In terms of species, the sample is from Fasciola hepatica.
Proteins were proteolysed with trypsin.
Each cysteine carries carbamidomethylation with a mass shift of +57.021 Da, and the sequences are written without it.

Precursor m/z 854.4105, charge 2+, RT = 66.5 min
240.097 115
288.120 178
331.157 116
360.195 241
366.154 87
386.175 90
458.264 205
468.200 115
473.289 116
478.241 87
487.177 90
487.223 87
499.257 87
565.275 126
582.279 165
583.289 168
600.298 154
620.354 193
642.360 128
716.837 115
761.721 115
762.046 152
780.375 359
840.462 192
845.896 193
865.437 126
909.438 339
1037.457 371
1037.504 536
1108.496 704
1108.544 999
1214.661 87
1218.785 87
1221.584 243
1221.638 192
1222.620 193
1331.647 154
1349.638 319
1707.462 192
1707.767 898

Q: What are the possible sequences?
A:
  TEGAQIAQECFIANR (0.99)

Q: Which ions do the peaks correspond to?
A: b(3) at 288.120, y(3) at 360.195, y(4) at 473.289, b(5) at 487.223, b(6)-H2O at 582.279, b(6) at 600.298, y(5) at 620.354, y(6) at 780.375, prec-NH3^2 at 845.896, y(7) at 909.438, y(8) at 1037.504, y(10) at 1221.584, y(11)-H2O at 1331.647, y(11) at 1349.638